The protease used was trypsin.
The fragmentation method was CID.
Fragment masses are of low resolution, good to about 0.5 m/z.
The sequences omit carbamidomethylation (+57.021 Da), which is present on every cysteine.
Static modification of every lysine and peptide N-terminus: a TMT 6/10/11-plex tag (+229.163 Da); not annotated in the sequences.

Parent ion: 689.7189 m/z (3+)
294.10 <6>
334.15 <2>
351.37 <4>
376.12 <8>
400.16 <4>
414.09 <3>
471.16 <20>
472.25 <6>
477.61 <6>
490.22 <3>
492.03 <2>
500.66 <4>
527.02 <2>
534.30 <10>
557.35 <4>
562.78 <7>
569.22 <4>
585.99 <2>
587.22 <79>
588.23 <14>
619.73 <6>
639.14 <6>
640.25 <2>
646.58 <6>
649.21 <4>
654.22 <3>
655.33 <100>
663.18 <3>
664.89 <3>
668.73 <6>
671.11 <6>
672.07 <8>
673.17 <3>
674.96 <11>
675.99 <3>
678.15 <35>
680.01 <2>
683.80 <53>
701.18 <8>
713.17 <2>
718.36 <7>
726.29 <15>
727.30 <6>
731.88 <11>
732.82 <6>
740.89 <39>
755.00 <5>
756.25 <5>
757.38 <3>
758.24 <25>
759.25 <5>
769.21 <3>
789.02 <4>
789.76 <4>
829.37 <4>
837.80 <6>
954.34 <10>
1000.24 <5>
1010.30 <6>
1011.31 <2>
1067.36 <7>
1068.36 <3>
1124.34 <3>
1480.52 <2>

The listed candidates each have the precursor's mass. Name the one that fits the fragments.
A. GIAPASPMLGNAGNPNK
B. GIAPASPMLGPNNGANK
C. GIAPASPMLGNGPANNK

It is A, GIAPASPMLGNAGNPNK.

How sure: confident, 99%
Interpreted peaks:
* 655.33 = b_12^2
* 587.22 = y_3
* 740.89 = b_14^2
* 758.24 = y_5
* 471.16 = b_3
* 726.29 = b_6
* 588.23 = y_3 isotope
* 674.96 = b_13-H2O^2
* 731.88 = b_14-H2O^2
* 534.30 = b_9^2
* 954.34 = b_8
* 701.18 = y_4
* 376.12 = y_1
* 1067.36 = b_9
* 562.78 = b_10^2
* 472.25 = b_3 isotope
* 727.30 = b_6 isotope
* 294.10 = y_3^2
* 671.11 = y_11^2
* 619.73 = b_11^2
* 477.61 = b_8^2
* 639.14 = b_5
* 759.25 = y_5 isotope
* 569.22 = y_3-H2O
* 829.37 = y_6
* 400.16 = b_2
* 557.35 = y_9^2
* 500.66 = y_8^2
* 1124.34 = b_10
* 1068.36 = b_9 isotope
* 490.22 = y_2
* 640.25 = b_5 isotope
* 1480.52 = b_14